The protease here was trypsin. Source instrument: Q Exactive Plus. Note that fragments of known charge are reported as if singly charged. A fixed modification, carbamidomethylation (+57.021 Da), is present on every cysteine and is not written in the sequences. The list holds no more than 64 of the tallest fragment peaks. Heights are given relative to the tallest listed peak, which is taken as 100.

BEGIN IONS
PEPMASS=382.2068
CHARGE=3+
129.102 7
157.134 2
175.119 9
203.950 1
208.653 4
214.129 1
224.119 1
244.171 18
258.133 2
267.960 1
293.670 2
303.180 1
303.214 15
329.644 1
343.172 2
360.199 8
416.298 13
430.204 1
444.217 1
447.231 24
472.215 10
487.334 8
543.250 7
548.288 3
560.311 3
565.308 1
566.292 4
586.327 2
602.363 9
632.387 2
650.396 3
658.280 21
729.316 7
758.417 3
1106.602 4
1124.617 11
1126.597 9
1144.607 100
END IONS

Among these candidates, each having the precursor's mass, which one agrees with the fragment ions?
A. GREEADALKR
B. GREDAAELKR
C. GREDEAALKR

It is A, GREEADALKR.

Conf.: 0.99
Annotated peaks: y1 = 175.119; y3++ = 208.653; b2 = 214.129; y4++ = 244.171; y2 = 303.214; b6++ = 329.644; b3 = 343.172; y3 = 416.298; a4 = 444.217; b4 = 472.215; y4 = 487.334; b5 = 543.250; y5 = 602.363; b6 = 658.280; b7 = 729.316; precursor = 1144.607